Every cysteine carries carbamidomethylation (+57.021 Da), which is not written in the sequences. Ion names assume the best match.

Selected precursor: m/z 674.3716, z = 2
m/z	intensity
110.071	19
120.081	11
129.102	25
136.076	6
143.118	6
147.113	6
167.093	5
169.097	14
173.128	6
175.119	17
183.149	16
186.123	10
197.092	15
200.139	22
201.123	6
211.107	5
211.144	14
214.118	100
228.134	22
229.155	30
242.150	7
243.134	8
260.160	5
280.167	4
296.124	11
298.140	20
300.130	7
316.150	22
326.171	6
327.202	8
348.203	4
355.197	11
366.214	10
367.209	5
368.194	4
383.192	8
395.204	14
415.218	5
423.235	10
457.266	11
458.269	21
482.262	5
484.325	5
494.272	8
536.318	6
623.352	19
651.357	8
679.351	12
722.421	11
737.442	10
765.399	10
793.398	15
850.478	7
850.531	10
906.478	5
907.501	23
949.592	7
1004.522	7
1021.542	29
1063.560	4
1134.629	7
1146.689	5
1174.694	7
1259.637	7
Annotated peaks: 229.155 (y2 +PI); 366.214 (y3 +H); 423.235 (y4 +G); 536.318 (y5 +L); 623.352 (y6 +S); 722.421 (y7 +V); 850.478 (y9 +GA); 907.501 (y10 +G); 1021.542 (y11 +N); 1134.629 (y12 +I); 214.118 (b2 +VN); 327.202 (b3 +I); 211.144 (y2-H2O); 348.203 (y3-H2O); 1004.522 (y11-NH3); 197.092 (b2-NH3); 186.123 (a2); 228.134 (internal GAV); 300.130 (internal NGGA); 395.204 (internal SLGH); 110.071 (immonium H)
Assignment: VNINGGAVSLGHPI [firm]
Formula: C59H98N18O18
Error: -1.5 ppm
Protein's organism: Homo sapiens
Stretches of unproven order: V1-N2, G6-A7, P13-I14

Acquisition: Species: Homo sapiens. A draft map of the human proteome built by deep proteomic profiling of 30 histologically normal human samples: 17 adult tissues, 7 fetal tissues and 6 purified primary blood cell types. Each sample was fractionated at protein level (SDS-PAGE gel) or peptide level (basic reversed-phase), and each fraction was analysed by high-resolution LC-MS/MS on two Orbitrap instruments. Recorded for this sample: clinical group: histologically normal; time: adult; material: liver; extract: basic reversed-phase peptide fractionation; method: basic reversed-phase fractionation, LTQ Orbitrap Velos; fraction: 22. Fragmentation mode: HCD.